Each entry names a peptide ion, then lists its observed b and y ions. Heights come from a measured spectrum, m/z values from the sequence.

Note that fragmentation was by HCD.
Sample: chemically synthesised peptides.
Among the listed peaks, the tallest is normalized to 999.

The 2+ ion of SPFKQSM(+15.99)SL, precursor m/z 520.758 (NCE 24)
132.102 130 y1
185.092 350 b2
219.134 669 y2
332.160 170 b3
366.169 90 y3
411.694 250 b7++
428.715 240 y7++
453.201 90 y4
455.210 649 b8++
460.255 120 b4
477.242 999 y8++
581.260 100 y5
588.314 120 b5
675.346 120 b6
709.355 300 y6
822.381 460 b7
856.423 529 y7
909.413 170 b8
953.476 20 y8

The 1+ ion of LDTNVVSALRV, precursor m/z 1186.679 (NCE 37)
229.118 320 b2
274.187 110 y2
330.166 190 b3
387.271 90 y3
444.209 450 b4
458.309 100 y4
543.277 609 b5
545.341 140 y5
642.346 90 b6
644.409 90 y6
743.477 70 y7
857.520 40 y8
958.568 999 y9
1069.600 150 b10

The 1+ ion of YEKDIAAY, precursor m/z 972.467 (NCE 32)
182.081 20 y1
253.118 30 y2
293.113 150 b2
324.155 10 y3
421.208 100 b3
536.235 999 b4
649.319 290 b5
680.361 110 y6
720.356 240 b6
791.393 150 b7
809.404 10 y7

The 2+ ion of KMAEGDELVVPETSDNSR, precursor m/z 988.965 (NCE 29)
175.119 125 y1
260.143 42 b2
262.151 21 y2
331.180 62 b3
376.194 125 y3
460.222 42 b4
517.244 21 b5
578.253 42 y5
632.271 104 b6
679.301 83 y6
761.313 83 b7
874.398 125 b8
905.396 999 y8
973.466 250 b9
1004.464 437 y9
1072.534 333 b10
1103.533 208 y10
1216.617 83 y11
1345.659 42 y12
1517.708 42 y14

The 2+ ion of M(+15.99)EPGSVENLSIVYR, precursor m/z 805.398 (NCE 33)
175.119 290 y1
277.085 320 b2
338.182 210 y2
431.159 30 b4
437.251 240 y3
518.192 20 b5
550.335 140 y4
637.367 450 y5
667.359 999 y12++
750.451 180 y6
864.494 460 y7
993.536 529 y8
1092.605 250 y9
1179.637 200 y10
1236.658 240 y11
1333.711 789 y12

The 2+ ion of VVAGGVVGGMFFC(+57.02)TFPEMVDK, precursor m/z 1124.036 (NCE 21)
262.140 340 y2
361.208 240 y3
384.224 470 b5
483.293 949 b6
582.361 519 b7
718.344 789 y6
827.444 330 b10
865.412 220 y7
974.513 240 b11
989.449 220 y18++
1024.968 539 y19++
1126.491 410 y9
1420.628 480 y11
1529.728 240 b15
1608.690 260 y13
1665.711 999 y14
1764.779 470 y15

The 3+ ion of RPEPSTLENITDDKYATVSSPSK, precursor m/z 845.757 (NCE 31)
147.113 250 y1
234.145 187 y2
254.161 187 b2
331.198 999 y3
383.204 281 b3
391.214 62 b7++
418.230 281 y4
455.735 125 b8++
505.262 343 y5
512.757 187 b9++
534.290 219 y10++
567.289 62 b5
569.299 125 b10++
591.804 156 y11++
604.330 187 y6
619.822 94 b11++
649.317 94 y12++
668.336 312 b6
699.841 156 y13++
705.378 312 y7
756.383 62 y14++
776.415 593 y8
781.420 406 b7
798.897 62 b14++
813.404 94 y15++
880.429 187 b15++
910.463 593 b8
915.947 125 b16++
939.478 687 y9
966.471 62 b17++
1024.506 843 b9
1067.573 125 y10
1077.034 31 y20++
1103.037 31 b20++
1137.590 343 b10
1182.600 125 y11
1238.638 187 b11
1297.627 219 y12
1353.664 250 b12
1398.675 343 y13
1468.691 250 b13

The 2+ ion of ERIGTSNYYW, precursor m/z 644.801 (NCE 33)
205.097 779 y1
286.151 70 b2
368.160 310 y2
456.257 40 b4
461.225 80 b8++
557.304 70 b5
644.336 589 b6
758.379 859 b7
921.442 999 b8
1084.506 589 b9

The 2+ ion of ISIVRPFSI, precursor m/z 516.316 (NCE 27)
132.102 100 y1
201.123 470 b2
219.134 130 y2
314.207 50 b3
407.253 20 b7++
413.276 20 b4
416.258 80 y7++
450.769 50 b8++
459.774 10 y8++
463.255 110 y4
569.377 130 b5
619.356 280 y5
718.425 669 y6
813.498 100 b7
831.509 769 y7
900.530 150 b8
918.541 999 y8